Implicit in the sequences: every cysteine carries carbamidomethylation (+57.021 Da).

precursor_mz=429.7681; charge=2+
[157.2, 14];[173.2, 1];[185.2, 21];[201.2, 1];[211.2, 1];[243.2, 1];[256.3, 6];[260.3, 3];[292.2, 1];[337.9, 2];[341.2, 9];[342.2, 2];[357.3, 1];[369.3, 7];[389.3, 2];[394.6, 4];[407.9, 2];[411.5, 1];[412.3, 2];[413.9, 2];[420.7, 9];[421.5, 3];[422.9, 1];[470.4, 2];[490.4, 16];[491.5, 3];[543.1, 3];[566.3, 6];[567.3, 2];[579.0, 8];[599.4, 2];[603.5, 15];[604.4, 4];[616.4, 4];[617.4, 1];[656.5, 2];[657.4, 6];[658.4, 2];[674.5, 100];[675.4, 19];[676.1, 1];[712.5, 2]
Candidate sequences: {"ALAITEIK": "99%"}
Modified residues: none
Chemical formula: C39H71N9O12
Monoisotopic mass: 857.5222 Da
Explained intensity: 79%
Cleavages seen: 6 of 7
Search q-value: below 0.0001
What each peak is:
[157.2, 14] a2;[173.2, 1] ?;[185.2, 21] b2;[201.2, 1] ?;[211.2, 1] ?;[243.2, 1] ?;[256.3, 6] b3;[260.3, 3] y2;[292.2, 1] ?;[337.9, 2] y6++;[341.2, 9] ?;[342.2, 2] ?;[357.3, 1] ?;[369.3, 7] b4;[389.3, 2] ?;[394.6, 4] ?;[407.9, 2] ?;[411.5, 1] ?;[412.3, 2] ?;[413.9, 2] ?;[420.7, 9] precursor-H2O++;[421.5, 3] ?;[422.9, 1] ?;[470.4, 2] b5;[490.4, 16] y4;[491.5, 3] y4 13C;[543.1, 3] ?;[566.3, 6] ?;[567.3, 2] ?;[579.0, 8] ?;[599.4, 2] b6;[603.5, 15] y5;[604.4, 4] y5 13C;[616.4, 4] ?;[617.4, 1] ?;[656.5, 2] ?;[657.4, 6] y6-NH3;[658.4, 2] y6-NH3 13C;[674.5, 100] y6;[675.4, 19] y6 13C;[676.1, 1] ?;[712.5, 2] b7

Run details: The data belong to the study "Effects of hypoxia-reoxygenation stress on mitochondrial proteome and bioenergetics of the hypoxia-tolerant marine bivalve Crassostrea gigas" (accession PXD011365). The material is from Magallana gigas. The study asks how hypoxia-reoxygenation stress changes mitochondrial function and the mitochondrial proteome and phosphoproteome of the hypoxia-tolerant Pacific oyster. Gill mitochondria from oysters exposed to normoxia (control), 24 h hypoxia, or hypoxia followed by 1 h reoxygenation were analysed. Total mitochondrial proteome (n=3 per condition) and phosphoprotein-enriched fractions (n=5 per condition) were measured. The sample: material: gill mitochondria; extract: phosphoprotein-enriched mitochondrial proteins. The peptides result from digestion with trypsin. Expect fragment mass errors of up to 0.5 m/z.